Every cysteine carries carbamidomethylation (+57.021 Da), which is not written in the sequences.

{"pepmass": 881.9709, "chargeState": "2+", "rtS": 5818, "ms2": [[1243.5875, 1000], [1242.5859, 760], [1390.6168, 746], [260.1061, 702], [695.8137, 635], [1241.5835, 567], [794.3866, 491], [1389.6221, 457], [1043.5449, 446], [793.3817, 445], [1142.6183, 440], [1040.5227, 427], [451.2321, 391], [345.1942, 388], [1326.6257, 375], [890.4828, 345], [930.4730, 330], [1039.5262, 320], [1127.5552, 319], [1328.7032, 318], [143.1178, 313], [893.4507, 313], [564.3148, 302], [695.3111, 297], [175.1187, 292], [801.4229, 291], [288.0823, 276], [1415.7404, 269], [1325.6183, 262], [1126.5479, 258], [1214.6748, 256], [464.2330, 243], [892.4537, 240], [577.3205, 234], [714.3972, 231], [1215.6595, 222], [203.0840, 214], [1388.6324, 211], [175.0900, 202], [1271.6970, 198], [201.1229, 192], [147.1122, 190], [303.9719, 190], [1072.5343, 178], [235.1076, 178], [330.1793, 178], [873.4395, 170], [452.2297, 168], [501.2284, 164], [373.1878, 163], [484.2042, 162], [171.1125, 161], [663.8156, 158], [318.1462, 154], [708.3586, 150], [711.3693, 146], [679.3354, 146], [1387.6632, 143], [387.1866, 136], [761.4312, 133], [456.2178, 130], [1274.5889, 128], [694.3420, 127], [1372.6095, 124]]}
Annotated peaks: 147.11 = y1; 464.23 = y4; 577.32 = y5; 761.43 = y7; 890.48 = y8; 1214.67 = y11; 1271.70 = y12; 1328.70 = y13; 1415.74 = y14; 708.36 = y14(2+); 235.11 = b2; 873.44 = b9; 330.18 = b3-H2O
Candidates: {"FSLSGGPNIEAIITSEK": "90%"}
Formula: C78H127N19O27; Error: +7.0 ppm; Explained intensity: 15%; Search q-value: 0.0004; From protein: A-kinase anchoring protein 9 (AKAP9, A0A3Q1MK49); Protein positions: 3779-3795; Measured neutral mass: 1761.927 Da

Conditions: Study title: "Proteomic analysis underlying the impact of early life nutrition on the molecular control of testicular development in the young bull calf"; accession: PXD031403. Taxon: Bos taurus. Recorded for this sample: material: testes parenchyma. Enzyme: trypsin. Mass spectrometer: Q Exactive. Fragmentation method: HCD.